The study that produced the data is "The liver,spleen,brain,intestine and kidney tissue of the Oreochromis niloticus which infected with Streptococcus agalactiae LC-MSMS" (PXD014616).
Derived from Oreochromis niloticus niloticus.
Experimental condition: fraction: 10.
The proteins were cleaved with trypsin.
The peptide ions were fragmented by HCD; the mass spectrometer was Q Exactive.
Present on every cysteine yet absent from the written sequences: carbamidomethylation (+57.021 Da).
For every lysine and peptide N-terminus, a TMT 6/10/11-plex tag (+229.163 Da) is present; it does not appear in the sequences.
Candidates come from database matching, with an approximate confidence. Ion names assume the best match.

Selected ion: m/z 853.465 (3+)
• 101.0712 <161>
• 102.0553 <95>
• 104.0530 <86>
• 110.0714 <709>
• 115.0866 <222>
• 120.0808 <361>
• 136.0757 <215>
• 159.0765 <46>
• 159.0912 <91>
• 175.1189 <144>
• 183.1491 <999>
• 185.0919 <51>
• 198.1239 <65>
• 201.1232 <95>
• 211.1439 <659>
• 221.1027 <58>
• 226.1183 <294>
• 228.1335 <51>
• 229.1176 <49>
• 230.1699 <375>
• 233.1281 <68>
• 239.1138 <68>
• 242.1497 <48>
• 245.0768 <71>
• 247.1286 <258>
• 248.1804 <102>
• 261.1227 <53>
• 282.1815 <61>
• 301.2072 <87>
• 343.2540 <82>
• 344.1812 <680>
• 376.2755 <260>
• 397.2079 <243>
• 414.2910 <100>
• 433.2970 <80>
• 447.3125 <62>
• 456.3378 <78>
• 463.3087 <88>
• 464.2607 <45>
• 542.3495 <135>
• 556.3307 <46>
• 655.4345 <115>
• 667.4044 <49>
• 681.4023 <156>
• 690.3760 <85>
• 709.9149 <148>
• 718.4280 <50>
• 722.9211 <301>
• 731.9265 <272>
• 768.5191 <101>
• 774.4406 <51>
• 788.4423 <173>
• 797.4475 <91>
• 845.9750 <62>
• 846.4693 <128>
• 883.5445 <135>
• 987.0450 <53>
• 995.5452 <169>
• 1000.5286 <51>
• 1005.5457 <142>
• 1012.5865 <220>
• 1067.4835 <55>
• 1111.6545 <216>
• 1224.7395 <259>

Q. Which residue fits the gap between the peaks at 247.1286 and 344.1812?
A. The interval measures 97.0526 and matches proline (P), residue mass 97.0528.

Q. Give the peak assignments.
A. 101.0712 -> Q immonium, 102.0553 -> E immonium, 104.0530 -> M immonium, 110.0714 -> H immonium, 183.1491 -> int(PI-CO), 198.1239 -> int(PQ-CO), 211.1439 -> int(PI), 221.1027 -> int(HT-H2O), 226.1183 -> int(PQ), 229.1176 -> y2-H2O, 230.1699 -> cleaved tag, 239.1138 -> int(HT), 242.1497 -> int(LQ), 245.0768 -> int(DE), 247.1286 -> y2, 282.1815 -> int(PIA), 301.2072 -> b1, 344.1812 -> y3, 397.2079 -> int(PIAD), 414.2910 -> b2, 542.3495 -> b3, 655.4345 -> b4, 681.4023 -> b10++, 722.9211 -> b11-H2O++, 731.9265 -> b11++, 768.5191 -> b5, 788.4423 -> b12-H2O++, 797.4475 -> b12++, 845.9750 -> b13++, 883.5445 -> b6, 995.5452 -> b16++, 1012.5865 -> b7, 1111.6545 -> b8, 1224.7395 -> b9

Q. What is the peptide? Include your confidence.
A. ALQLLDEVLHTMPIADPQPLD
Confidence: very high, 99%
Alternative assignments: none found

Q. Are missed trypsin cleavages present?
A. No missed sites.

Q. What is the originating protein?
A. Mothers against decapentaplegic homolog (SMAD4, A0A669ENP7), residues 530 to 550.